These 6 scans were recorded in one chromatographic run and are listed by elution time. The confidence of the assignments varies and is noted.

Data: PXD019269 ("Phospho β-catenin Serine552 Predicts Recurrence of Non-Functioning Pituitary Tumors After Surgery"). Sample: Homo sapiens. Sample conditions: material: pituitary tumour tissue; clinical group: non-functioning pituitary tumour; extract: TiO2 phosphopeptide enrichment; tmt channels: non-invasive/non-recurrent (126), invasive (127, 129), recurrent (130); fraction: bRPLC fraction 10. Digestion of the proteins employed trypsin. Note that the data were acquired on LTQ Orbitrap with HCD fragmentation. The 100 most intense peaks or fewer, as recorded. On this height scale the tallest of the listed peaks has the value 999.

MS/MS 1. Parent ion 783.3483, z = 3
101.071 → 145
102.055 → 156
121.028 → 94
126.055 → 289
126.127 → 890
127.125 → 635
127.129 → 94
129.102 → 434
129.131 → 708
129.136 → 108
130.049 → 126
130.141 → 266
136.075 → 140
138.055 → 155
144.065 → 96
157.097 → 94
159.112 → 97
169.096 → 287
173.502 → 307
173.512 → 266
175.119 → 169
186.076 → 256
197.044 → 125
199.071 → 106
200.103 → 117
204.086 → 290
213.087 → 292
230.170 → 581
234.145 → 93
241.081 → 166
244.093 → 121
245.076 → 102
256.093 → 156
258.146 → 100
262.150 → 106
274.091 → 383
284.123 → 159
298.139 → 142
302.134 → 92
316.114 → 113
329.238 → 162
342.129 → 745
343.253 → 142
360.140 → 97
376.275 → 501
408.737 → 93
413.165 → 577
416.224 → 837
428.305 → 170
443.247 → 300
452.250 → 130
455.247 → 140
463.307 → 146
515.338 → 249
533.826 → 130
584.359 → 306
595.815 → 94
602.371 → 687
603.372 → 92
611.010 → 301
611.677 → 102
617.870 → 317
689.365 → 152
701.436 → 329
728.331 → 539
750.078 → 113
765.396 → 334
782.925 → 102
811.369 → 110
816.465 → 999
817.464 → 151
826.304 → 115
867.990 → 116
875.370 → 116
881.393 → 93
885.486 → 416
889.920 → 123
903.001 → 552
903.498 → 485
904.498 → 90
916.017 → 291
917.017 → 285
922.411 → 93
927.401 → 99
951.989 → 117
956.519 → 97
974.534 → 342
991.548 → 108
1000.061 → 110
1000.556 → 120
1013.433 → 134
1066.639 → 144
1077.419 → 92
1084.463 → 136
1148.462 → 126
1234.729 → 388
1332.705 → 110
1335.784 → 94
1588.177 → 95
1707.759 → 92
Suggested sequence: (+229.16)-VVSSVDSAQASDM(+15.99)GGES(+79.97)PGSR
Chance of being right: 99%
Matched intensity: 44%
Protein match: Lipopolysaccharide-responsive and beige-like anchor protein (LRBA, P50851)
Interpreted peaks: {"101.07": "immonium Q", "102.06": "immonium E", "126.13": "reporter ion", "127.13": "reporter ion", "127.13": "reporter ion", "129.13": "reporter ion", "129.14": "reporter ion", "130.14": "reporter ion", "175.12": "y(1)+", "200.10": "y(4)-NH3++", "230.17": "cleaved tag", "244.09": "internal-GGE", "262.15": "y(2)+", "284.12": "internal-SVD-H2O", "302.13": "internal-SVD", "329.24": "b(1)+", "416.22": "y(4)+", "428.31": "b(2)+", "515.34": "b(3)+", "584.36": "b(4)-H2O+", "602.37": "b(4)+", "603.37": "b(4)+ isotope", "701.44": "b(5)+", "728.33": "y(8)-H3PO4+", "816.47": "b(6)+", "817.46": "b(6)+ isotope", "826.30": "y(8)+", "875.37": "y(9)-H3PO4+", "885.49": "b(7)-H2O+", "956.52": "b(8)-H2O+", "974.53": "b(8)+", "1077.42": "y(11)-H3PO4+", "1148.46": "y(12)-H3PO4+"}

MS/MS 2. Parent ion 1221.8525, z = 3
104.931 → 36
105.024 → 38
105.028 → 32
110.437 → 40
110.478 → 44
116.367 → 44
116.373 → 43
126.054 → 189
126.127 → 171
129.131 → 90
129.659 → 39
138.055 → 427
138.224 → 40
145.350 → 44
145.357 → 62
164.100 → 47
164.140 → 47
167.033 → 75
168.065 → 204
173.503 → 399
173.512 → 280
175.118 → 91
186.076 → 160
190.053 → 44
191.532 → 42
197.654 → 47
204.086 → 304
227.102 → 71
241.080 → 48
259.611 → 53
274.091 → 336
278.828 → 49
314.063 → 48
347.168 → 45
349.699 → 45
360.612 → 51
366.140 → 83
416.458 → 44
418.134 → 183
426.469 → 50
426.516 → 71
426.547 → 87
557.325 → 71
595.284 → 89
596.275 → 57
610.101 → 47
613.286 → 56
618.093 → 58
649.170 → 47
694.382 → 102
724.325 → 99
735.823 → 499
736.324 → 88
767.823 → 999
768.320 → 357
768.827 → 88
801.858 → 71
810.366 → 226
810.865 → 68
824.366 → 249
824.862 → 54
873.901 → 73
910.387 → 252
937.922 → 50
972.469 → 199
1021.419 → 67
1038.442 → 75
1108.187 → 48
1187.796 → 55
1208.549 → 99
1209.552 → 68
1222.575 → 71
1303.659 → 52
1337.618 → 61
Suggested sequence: (+229.16)-QQAHY(+79.97)DAM(+15.99)DNDIVQGAEDQGIQGEEGAYER via the M+1 peak
Chance of being right: 80%
Also possible: something else - 20%
Interpreted peaks: {"126.13": "reporter ion", "129.13": "reporter ion", "175.12": "y(1)+", "557.33": "b(3)+", "595.28": "y(5)+", "694.38": "b(4)+", "724.33": "y(6)+", "910.39": "y(8)+", "1021.42": "y(9)-NH3+", "1038.44": "y(9)+", "1208.55": "y(11)+", "1209.55": "y(11)+ isotope"}

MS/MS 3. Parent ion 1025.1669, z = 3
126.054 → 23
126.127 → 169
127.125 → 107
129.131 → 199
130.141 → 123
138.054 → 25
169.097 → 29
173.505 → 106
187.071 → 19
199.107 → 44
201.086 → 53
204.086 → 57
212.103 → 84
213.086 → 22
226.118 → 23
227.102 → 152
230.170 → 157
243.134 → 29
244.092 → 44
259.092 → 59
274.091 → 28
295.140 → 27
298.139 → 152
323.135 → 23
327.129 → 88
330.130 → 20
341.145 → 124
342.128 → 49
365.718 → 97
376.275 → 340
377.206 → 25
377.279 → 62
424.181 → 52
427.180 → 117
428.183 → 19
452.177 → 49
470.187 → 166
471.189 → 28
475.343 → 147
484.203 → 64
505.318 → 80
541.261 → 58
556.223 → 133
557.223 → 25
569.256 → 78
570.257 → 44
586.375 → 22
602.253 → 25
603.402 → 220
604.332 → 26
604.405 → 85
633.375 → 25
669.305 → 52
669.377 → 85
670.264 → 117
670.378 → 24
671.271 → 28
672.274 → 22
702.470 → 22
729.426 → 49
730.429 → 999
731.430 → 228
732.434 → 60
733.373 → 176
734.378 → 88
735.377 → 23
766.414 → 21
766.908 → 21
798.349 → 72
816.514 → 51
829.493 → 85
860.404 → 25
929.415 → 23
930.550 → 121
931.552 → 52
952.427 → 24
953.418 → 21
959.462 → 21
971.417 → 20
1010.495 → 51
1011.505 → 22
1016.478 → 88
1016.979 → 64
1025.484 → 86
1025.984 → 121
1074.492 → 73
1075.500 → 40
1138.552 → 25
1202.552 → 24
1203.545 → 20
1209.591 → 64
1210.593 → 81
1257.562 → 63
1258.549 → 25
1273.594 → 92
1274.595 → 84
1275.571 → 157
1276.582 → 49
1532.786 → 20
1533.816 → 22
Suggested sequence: IGTETTEGAESAQPEAEELEATVPQEK(+229.16)
Chance of being right: 99%
Matched intensity: 48%
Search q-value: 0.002
Protein match: Amphiphysin (AMPH, P49418)
Interpreted peaks: {"126.13": "reporter ion", "127.13": "reporter ion", "129.13": "reporter ion", "130.14": "reporter ion", "230.17": "cleaved tag", "298.14": "internal-PEA", "330.13": "internal-EAE", "365.72": "y(4)++", "376.28": "y(1)+", "377.28": "y(1)+ isotope", "427.18": "internal-PEAE", "428.18": "internal-PEAE isotope", "505.32": "y(2)+", "556.22": "internal-PEAEE", "557.22": "internal-PEAEE isotope", "633.38": "y(3)+", "669.31": "internal-PEAEEL", "730.43": "y(4)+", "731.43": "y(4)+ isotope", "732.43": "y(4)+ 2nd isotope", "829.49": "y(5)+", "860.40": "b(9)+", "930.55": "y(6)+", "931.55": "y(6)+ isotope", "971.42": "b(10)-H2O+", "1257.56": "b(13)-H2O+", "1258.55": "b(13)-NH3+", "1275.57": "b(13)+", "1276.58": "b(13)+ isotope"}

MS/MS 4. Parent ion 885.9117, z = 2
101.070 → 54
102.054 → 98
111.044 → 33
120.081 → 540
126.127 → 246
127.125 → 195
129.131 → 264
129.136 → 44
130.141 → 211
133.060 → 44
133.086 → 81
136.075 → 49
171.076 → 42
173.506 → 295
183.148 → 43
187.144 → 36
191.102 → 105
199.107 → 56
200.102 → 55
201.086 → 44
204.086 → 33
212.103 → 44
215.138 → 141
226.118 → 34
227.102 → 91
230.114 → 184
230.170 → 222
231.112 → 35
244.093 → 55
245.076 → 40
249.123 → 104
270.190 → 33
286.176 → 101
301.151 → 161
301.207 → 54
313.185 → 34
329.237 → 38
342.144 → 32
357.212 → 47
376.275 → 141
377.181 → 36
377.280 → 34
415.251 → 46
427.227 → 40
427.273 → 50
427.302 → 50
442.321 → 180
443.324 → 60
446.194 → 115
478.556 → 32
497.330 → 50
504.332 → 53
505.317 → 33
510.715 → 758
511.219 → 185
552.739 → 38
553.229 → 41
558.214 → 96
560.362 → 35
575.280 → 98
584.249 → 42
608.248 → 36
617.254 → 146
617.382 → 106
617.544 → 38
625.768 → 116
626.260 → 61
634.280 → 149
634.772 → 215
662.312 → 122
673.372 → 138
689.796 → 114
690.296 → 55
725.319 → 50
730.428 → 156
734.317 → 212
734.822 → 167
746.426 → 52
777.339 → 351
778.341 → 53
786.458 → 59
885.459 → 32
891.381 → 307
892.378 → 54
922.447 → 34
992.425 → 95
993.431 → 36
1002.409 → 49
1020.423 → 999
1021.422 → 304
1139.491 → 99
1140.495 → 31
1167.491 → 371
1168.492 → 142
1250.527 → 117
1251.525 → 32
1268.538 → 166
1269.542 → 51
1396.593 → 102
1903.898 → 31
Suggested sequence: (+229.16)-ANC(+57.02)SDNEFTQALTA
Chance of being right: 99%
Matched intensity: 52%
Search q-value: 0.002
Protein match: MICOS complex subunit MIC60 (IMMT, Q16891)
Interpreted peaks: {"101.07": "immonium Q", "102.05": "immonium E", "120.08": "immonium F", "126.13": "reporter ion", "127.13": "reporter ion", "129.13": "reporter ion", "129.14": "reporter ion", "130.14": "reporter ion", "191.10": "y(2)+", "230.17": "cleaved tag", "286.18": "y(3)-H2O+", "301.15": "internal-TQA", "301.21": "b(1)+", "313.19": "internal-QAL", "357.21": "y(4)-H2O+", "377.18": "internal-FTQ", "415.25": "b(2)+", "575.28": "b(3)+", "662.31": "b(4)+", "777.34": "b(5)+", "778.34": "b(5)+ isotope", "891.38": "b(6)+", "892.38": "b(6)+ isotope", "992.43": "a(7)+", "993.43": "a(7)+ isotope", "1002.41": "b(7)-H2O+", "1020.42": "b(7)+", "1021.42": "b(7)+ isotope", "1139.49": "a(8)+", "1140.50": "a(8)+ isotope", "1167.49": "b(8)+", "1168.49": "b(8)+ isotope", "1250.53": "b(9)-H2O+", "1251.53": "b(9)-H2O+ isotope", "1268.54": "b(9)+", "1269.54": "b(9)+ isotope", "1396.59": "b(10)+"}

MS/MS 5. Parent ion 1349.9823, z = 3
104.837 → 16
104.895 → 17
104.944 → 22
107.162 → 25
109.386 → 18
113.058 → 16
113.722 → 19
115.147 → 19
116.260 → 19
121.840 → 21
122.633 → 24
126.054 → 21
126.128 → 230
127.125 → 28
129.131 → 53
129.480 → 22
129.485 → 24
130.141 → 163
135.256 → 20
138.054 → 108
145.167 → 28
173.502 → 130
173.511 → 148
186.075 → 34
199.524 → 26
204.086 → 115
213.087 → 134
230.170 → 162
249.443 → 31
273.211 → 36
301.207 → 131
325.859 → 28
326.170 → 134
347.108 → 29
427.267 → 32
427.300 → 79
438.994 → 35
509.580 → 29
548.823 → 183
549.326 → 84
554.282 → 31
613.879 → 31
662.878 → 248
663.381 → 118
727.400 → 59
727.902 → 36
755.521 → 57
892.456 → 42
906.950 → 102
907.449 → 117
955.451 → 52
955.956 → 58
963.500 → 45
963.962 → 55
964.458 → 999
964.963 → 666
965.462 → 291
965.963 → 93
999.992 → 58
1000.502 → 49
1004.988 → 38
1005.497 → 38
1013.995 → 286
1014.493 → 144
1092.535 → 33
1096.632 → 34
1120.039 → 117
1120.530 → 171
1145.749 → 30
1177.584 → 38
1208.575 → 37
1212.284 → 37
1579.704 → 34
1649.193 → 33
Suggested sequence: (+229.16)-APK(+229.16)PEDIDEEDDDVPDLVENFDEASK(+229.16)N(+0.98)EAN
Chance of being right: 45%
Also possible: (+229.16)-APK(+229.16)PEDIDEEDDDVPDLVENFDEASK(+229.16)NEAN(+0.98) - 40%; something else - 15%
The fragments leave the site open.
Protein match: Transcription factor BTF3 homolog 4 (BTF3L4, Q96K17)
Interpreted peaks (top candidate): {"126.13": "reporter ion", "127.13": "reporter ion", "129.13": "reporter ion", "130.14": "reporter ion", "213.09": "internal-PD", "230.17": "cleaved tag", "273.21": "a(1)+", "301.21": "b(1)+", "326.17": "internal-PDL", "548.82": "b(6)++", "549.33": "b(6)++ isotope", "554.28": "internal-PDLVE", "662.88": "b(8)++", "663.38": "b(8)++ isotope", "727.40": "b(9)++", "727.90": "b(9)++ isotope", "755.52": "b(3)+", "892.46": "y(6)+", "906.95": "b(12)++", "907.45": "b(12)++ isotope", "955.45": "b(13)-H2O++", "955.96": "b(13)-H2O++ isotope", "963.50": "y(7)+", "964.46": "b(13)++", "964.96": "b(13)++ isotope", "965.46": "b(13)++ 2nd isotope", "965.96": "b(13)++ 3rd isotope", "1004.99": "b(14)-H2O++", "1005.50": "b(14)-H2O++ isotope", "1014.00": "b(14)++", "1014.49": "b(14)++ isotope", "1092.54": "y(8)+", "1096.63": "b(6)+", "1120.04": "b(16)++", "1579.70": "y(12)-H2O+"}

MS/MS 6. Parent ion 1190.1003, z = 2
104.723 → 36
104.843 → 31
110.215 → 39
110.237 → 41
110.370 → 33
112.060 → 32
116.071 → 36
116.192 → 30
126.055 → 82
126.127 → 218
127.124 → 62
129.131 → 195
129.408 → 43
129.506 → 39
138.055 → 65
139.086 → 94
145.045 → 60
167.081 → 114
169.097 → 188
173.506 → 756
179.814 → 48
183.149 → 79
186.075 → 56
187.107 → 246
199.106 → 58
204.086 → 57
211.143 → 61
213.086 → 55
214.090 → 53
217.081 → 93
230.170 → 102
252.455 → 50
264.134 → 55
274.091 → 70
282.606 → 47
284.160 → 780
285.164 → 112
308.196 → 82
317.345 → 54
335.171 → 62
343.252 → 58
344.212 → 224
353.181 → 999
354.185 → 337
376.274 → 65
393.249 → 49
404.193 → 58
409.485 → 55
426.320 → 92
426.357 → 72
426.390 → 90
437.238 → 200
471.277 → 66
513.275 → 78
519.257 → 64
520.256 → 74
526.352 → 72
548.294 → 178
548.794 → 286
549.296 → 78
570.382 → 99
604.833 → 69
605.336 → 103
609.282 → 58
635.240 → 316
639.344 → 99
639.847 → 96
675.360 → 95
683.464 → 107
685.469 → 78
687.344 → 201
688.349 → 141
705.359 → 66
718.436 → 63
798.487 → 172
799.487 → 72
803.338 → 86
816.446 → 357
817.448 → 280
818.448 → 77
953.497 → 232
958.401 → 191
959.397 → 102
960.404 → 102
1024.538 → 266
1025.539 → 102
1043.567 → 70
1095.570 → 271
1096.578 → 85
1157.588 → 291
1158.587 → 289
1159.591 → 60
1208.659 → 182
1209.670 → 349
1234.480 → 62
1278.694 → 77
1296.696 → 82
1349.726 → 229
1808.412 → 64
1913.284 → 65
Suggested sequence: (+229.16)-NPLFDHAALSAPLPAPSS(+79.97)PPA
Chance of being right: 95%
Matched intensity: 47%
Protein match: Neural proliferation differentiation and control protein 1 (NPDC1, Q9NQX5)
Interpreted peaks: {"126.13": "reporter ion", "127.12": "reporter ion", "129.13": "reporter ion", "169.10": "y(2)-H2O+", "183.15": "internal-PL-CO", "187.11": "y(2)+", "211.14": "internal-PL", "230.17": "cleaved tag", "284.16": "y(3)+", "285.16": "y(3)+ isotope", "308.20": "internal-PLP", "344.21": "b(1)+", "353.18": "y(4)-H3PO4+", "354.19": "y(4)-H3PO4+ isotope", "526.35": "a(3)+", "635.24": "y(6)+", "639.34": "b(10)-H2O++", "639.85": "b(10)-H2O++ isotope", "675.36": "b(11)-NH3++", "705.36": "y(8)-H3PO4+", "803.34": "y(8)+", "816.45": "b(5)+", "817.45": "b(5)+ isotope", "818.45": "b(5)+ 2nd isotope", "953.50": "b(6)+", "1024.54": "b(7)+", "1025.54": "b(7)+ isotope", "1095.57": "b(8)+", "1096.58": "b(8)+ isotope", "1208.66": "b(9)+"}